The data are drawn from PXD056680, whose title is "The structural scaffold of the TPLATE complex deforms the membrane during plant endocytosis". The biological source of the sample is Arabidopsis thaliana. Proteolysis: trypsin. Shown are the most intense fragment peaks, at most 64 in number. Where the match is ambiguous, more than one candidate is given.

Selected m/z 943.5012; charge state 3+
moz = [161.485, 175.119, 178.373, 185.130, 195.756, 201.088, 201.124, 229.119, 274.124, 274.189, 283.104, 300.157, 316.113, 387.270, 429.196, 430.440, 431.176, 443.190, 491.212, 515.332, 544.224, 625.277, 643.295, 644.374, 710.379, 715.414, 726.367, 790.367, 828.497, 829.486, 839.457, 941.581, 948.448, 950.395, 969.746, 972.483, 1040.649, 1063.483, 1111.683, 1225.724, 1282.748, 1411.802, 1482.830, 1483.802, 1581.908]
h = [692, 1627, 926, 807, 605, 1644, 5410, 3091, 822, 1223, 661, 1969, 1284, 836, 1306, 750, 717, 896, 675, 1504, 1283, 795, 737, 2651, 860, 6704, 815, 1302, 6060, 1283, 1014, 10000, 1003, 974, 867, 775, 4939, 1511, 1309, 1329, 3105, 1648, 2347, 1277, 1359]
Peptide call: DIAEDVFC(+57.02)ILAVAEGNAVLIAEQLVR - high, 99%
PTMs: carbamidomethylation on C8
Chemical formula: C125H206N32O40S
Theoretical neutral mass: 2827.4790 Da
Precursor error: +1.0 ppm
Matched intensity: 84%
Backbone bonds with an ion: 23 of 25
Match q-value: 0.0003
Precursor neutral mass: 2827.482 Da
Annotated peaks:
y1 175.119
IA internal 185.130
AE internal 201.088
a2 201.124
b2 229.119
C(+57.02)I internal 274.124
y2 274.189
b3 300.157
AED internal 316.113
y3 387.270
b4 429.196
EDVF internal 491.212
y4 515.332
b5 544.224
b6-H2O 625.277
b6 643.295
y5 644.374
y6 715.414
b7 790.367
y7 828.497
y8 941.581
b8 950.395
y9 1040.649
b9 1063.483
y10 1111.683
y11 1225.724
y12 1282.748
y13 1411.802
y14 1482.830
y15 1581.908